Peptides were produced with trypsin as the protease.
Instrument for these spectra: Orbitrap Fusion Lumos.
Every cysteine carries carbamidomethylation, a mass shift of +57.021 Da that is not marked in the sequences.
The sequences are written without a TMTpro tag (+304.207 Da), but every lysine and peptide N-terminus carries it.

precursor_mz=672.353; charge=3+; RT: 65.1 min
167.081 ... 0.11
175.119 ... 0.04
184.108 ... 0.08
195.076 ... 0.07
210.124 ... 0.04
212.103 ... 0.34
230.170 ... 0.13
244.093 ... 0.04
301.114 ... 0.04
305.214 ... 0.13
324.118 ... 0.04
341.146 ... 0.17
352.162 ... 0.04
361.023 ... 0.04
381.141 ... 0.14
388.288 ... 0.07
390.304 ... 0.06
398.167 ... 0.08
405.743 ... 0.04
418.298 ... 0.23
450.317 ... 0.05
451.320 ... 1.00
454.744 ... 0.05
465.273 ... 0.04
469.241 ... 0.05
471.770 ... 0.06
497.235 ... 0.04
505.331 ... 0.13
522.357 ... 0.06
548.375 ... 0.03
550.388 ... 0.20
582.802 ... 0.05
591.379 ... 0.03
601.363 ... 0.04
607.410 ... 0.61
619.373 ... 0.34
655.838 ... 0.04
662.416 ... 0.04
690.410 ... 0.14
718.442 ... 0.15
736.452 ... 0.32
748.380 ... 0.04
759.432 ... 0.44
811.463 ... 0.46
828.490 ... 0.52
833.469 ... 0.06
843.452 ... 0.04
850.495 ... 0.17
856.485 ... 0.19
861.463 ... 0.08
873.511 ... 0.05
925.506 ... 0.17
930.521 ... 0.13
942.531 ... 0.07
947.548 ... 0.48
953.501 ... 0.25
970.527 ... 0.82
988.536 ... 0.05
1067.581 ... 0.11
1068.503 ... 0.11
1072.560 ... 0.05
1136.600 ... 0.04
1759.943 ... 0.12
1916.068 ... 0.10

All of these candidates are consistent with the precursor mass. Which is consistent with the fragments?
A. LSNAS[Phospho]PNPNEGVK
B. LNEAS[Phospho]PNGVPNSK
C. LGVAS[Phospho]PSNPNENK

A, namely LSNAS[Phospho]PNPNEGVK.

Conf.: very high
Annotated peaks: 184.108 PN-CO internal, 212.103 PN internal, 244.093 NE internal, 301.114 NEG internal, 305.214 intact tag, 341.146 PNE internal, 390.304 a1, 398.167 PNEG internal, 418.298 b1, 451.320 y1, 465.273 y6-H2O++, 497.235 PNEGV internal, 505.331 b2, 550.388 y2, 591.379 a3, 601.363 b3-H2O, 607.410 y3, 619.373 b3, 662.416 a4, 690.410 b4, 718.442 y4-H2O, 736.452 y4, 759.432 b5-H3PO4, 833.469 y5-NH3, 850.495 y5, 856.485 b6-H3PO4, 930.521 y6-NH3, 947.548 y6, 970.527 b7-H3PO4, 1067.581 b8-H3PO4, 1068.503 b7